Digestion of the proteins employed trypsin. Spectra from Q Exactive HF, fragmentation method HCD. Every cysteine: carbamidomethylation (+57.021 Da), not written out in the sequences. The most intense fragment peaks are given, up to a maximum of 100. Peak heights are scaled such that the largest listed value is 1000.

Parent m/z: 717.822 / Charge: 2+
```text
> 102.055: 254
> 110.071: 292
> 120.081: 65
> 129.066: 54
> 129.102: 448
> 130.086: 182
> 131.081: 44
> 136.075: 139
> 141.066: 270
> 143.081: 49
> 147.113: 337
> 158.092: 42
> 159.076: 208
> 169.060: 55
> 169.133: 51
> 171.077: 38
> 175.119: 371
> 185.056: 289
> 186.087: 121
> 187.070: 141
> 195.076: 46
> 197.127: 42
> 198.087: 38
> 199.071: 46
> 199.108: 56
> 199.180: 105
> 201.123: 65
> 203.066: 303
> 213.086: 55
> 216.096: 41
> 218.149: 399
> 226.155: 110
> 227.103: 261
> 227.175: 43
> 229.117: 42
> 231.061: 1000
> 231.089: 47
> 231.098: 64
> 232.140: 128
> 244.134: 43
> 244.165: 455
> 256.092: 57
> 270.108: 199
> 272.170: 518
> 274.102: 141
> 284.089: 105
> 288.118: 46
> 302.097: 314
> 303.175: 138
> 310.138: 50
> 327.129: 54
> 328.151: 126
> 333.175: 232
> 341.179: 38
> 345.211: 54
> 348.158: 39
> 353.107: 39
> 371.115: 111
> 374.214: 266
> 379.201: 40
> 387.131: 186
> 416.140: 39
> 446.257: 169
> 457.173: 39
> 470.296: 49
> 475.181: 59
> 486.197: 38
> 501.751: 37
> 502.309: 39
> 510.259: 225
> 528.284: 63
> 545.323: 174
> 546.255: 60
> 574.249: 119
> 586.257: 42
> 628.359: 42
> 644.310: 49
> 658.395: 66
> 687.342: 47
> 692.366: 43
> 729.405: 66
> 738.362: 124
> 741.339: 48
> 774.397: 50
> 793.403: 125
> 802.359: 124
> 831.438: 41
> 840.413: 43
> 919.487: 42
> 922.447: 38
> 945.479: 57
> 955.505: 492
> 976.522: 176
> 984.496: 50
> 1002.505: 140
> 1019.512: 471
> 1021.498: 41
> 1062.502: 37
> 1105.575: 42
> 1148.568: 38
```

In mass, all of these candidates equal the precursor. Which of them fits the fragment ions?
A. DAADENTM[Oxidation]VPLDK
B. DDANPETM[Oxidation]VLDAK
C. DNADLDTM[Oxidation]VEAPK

Pick B, DDANPETM[Oxidation]VLDAK.

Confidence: very strong, 99%
Interpreted peaks:
231.061: b2
955.505: y9-CH4SO
1019.512: y9
129.102: y1-H2O
218.149: y2
147.113: y1
302.097: b3
203.066: a2
102.055: imm E
333.175: y3
510.259: y9++
130.086: y1-NH3
545.323: y5
446.257: y4
274.102: a3
328.151: internal-PET
793.403: y7
574.249: internal-PETM[Oxidation]V
284.089: b3-H2O
201.123: y2-NH3
475.181: internal-PETM[Oxidation]
310.138: internal-PET-H2O
692.366: y6
416.140: b4
348.158: internal-TM[Oxidation]V
922.447: y8
501.751: y9-NH3++